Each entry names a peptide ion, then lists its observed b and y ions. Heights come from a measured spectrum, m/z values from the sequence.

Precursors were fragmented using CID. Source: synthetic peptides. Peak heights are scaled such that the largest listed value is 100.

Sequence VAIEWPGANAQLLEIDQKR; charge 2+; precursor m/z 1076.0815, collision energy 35
413.239	4	b(4)
431.272	11	y(3)
546.299	7	y(4)
571.830	4	y(9)^2
599.319	6	b(5)
659.383	10	y(5)
696.372	2	b(6)
728.399	2	y(13)^2
776.926	33	y(14)^2
788.426	14	y(6)
824.430	2	b(8)
869.965	49	y(15)^2
901.510	12	y(7)
934.487	5	y(16)^2
938.473	2	b(9)
991.029	11	y(17)^2
1009.510	3	b(10)
1014.594	12	y(8)
1026.547	2	y(18)^2
1137.569	2	b(11)
1142.653	7	y(9)
1213.690	9	y(10)
1250.653	3	b(12)
1327.733	14	y(11)
1363.737	4	b(13)
1398.770	4	y(12)
1455.791	10	y(13)
1492.779	3	b(14)
1552.844	100	y(14)
1605.864	2	b(15)
1720.891	4	b(16)
1738.923	4	y(15)
1977.044	1	b(18)

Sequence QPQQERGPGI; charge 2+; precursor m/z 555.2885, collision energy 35
189.123	1	y(2)
286.176	50	y(3)
343.198	54	y(4)
354.177	11	b(3)
378.704	2	y(7)^2
442.733	36	y(8)^2
489.741	4	b(9)^2
491.259	7	y(9)^2
499.299	100	y(5)
611.278	4	b(5)
628.341	70	y(6)
756.400	38	y(7)
884.458	9	y(8)

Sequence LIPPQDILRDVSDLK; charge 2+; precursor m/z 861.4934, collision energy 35
260.197	2	y(2)
561.324	2	y(5)
699.883	1	y(12)^2
731.899	1	b(13)^2
748.409	100	y(13)^2
788.441	2	b(14)^2
804.951	3	y(14)^2
832.452	2	y(7)
1058.620	2	y(9)
1161.663	2	b(10)
1398.759	1	y(12)
1462.790	6	b(13)
1495.812	2	y(13)

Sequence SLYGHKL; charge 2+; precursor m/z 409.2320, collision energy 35
132.102	6	y(1)
201.123	25	b(2)
260.197	10	y(2)
309.174	39	y(5)^2
343.685	3	b(6)^2
364.187	4	b(3)
365.716	14	y(6)^2
397.256	25	y(3)
454.277	23	y(4)
558.267	5	b(5)
617.341	100	y(5)
686.362	5	b(6)

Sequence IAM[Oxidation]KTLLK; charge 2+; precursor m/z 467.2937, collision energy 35
147.113	15	y(1)
185.128	19	b(2)
260.197	9	y(2)
332.164	9	b(3)
373.281	7	y(3)
375.233	70	y(6)^2
394.241	6	b(7)^2
410.752	100	y(7)^2
460.259	15	b(4)
474.329	15	y(4)
561.307	6	b(5)
602.424	30	y(5)
674.391	13	b(6)
749.459	39	y(6)
787.475	44	b(7)
820.496	15	y(7)

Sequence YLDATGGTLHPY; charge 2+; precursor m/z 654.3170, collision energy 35
277.155	23	b(2)
279.134	23	y(2)
392.182	30	b(3)
416.193	13	y(3)
423.211	2	y(8)^2
463.219	16	b(4)
515.254	1	b(10)^2
516.243	2	y(10)^2
529.277	11	y(4)
564.266	31	b(5)
572.785	5	y(11)^2
621.288	10	b(6)
630.325	24	y(5)
678.309	5	b(7)
687.346	26	y(6)
744.367	98	y(7)
779.357	8	b(8)
845.415	68	y(8)
892.441	8	b(9)
916.452	25	y(9)
1029.500	33	b(10)
1031.479	100	y(10)
1144.563	2	y(11)

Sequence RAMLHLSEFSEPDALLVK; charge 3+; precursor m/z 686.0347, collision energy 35
228.146	3	b(2)
246.181	6	y(2)
305.168	18	b(5)^2
359.265	9	y(3)
361.710	12	b(6)^2
405.226	15	b(7)^2
469.747	32	b(8)^2
472.349	15	y(4)
486.274	6	y(9)^2
543.386	59	y(5)
559.808	9	y(10)^2
586.798	15	b(10)^2
609.329	29	b(5)
624.330	15	y(11)^2
651.319	76	b(11)^2
658.413	53	y(6)
667.846	100	y(12)^2
699.845	6	b(12)^2
722.413	15	b(6)
724.388	15	y(13)^2
755.466	59	y(7)
757.359	21	b(13)^2
792.877	21	b(14)^2
809.445	6	b(7)
849.459	24	y(15)^2
884.509	26	y(8)
905.961	24	b(16)^2
914.979	41	y(16)^2
938.488	9	b(8)
950.498	6	y(17)^2
955.496	24	b(17)^2
971.541	35	y(9)
1085.556	6	b(9)
1118.609	21	y(10)
1172.588	3	b(10)
1247.652	6	y(11)
1334.684	9	y(12)

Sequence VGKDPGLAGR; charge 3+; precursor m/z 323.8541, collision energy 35
152.092	6	y(3)^2
157.097	3	b(2)
175.119	2	y(1)
200.613	1	b(4)^2
208.634	7	y(4)^2
232.140	15	y(2)
249.140	1	b(5)^2
277.650	10	b(6)^2
285.672	9	y(6)^2
303.178	48	y(3)
334.192	34	b(7)^2
343.185	2	y(7)^2
369.711	13	b(8)^2
400.219	6	b(4)
407.233	17	y(8)^2
416.262	8	y(4)
435.743	100	y(9)^2
473.283	1	y(5)
554.293	10	b(6)
570.336	4	y(6)
667.377	1	b(7)

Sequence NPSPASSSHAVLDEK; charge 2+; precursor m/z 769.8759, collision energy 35
276.155	12	y(2)
299.135	4	b(3)
391.182	7	y(3)
467.225	2	b(5)
504.266	15	y(4)
536.767	3	y(10)^2
554.257	2	b(6)
572.286	2	y(11)^2
603.335	7	y(5)
620.812	46	y(12)^2
632.302	3	b(13)^2
641.289	2	b(7)
664.328	100	y(13)^2
674.372	7	y(6)
696.823	5	b(14)^2
712.854	37	y(14)^2
728.321	2	b(8)
811.431	6	y(7)
865.380	3	b(9)
898.463	6	y(8)
936.417	5	b(10)
985.495	10	y(9)
1035.485	16	b(11)
1072.527	11	y(10)
1143.564	5	y(11)
1148.569	9	b(12)
1240.617	72	y(12)
1263.596	22	b(13)
1327.649	7	y(13)
1392.639	3	b(14)

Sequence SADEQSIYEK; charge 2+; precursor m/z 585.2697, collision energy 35
274.103	16	b(3)
276.155	14	y(2)
384.200	2	y(6)^2
403.146	19	b(4)
439.219	84	y(3)
506.235	45	y(8)^2
531.205	25	b(5)
541.754	7	y(9)^2
552.303	25	y(4)
618.237	7	b(6)
639.335	80	y(5)
731.321	20	b(7)
767.393	60	y(6)
894.384	11	b(8)
896.436	32	y(7)
1011.463	100	y(8)
1023.427	17	b(9)

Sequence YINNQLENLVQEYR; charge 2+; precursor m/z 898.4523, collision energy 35
277.155	2	b(2)
338.182	25	y(2)
391.198	4	b(3)
467.225	30	y(3)
505.241	3	b(4)
582.306	2	y(9)^2
595.283	100	y(4)
633.299	16	b(5)
694.352	53	y(5)
746.383	14	b(6)
760.379	23	y(12)^2
807.436	20	y(6)
816.921	2	y(13)^2
875.426	13	b(7)
921.479	54	y(7)
989.469	5	b(8)
1050.521	58	y(8)
1102.553	19	b(9)
1163.605	49	y(9)
1201.621	35	b(10)
1291.664	13	y(10)
1329.680	15	b(11)
1405.707	14	y(11)
1458.722	16	b(12)
1519.750	9	y(12)
1621.786	16	b(13)

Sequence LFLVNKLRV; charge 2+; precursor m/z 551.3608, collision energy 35
261.160	48	b(2)
274.187	10	y(2)
315.208	6	y(5)^2
364.742	6	y(6)^2
374.244	31	b(3)
387.271	23	y(3)
414.771	2	b(7)^2
421.285	100	y(7)^2
473.312	6	b(4)
492.821	58	b(8)^2
494.819	50	y(8)^2
515.366	16	y(4)
587.355	2	b(5)
629.409	72	y(5)
715.450	2	b(6)
728.478	55	y(6)
828.534	7	b(7)
841.562	55	y(7)
984.635	1	b(8)
988.630	2	y(8)

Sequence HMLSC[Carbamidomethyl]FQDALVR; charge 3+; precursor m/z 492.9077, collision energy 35
175.119	9	y(1)
274.187	26	y(2)
287.171	2	y(5)^2
315.130	4	b(5)^2
351.201	17	y(6)^2
382.191	7	b(3)
387.271	43	y(3)
388.665	54	b(6)^2
424.735	17	y(7)^2
452.694	59	b(7)^2
458.309	33	y(4)
469.223	7	b(4)
510.207	33	b(8)^2
545.726	41	b(9)^2
573.336	100	y(5)
602.268	35	b(10)^2
629.253	54	b(5)
651.802	35	b(11)^2
701.394	35	y(6)
776.322	20	b(6)
848.462	4	y(7)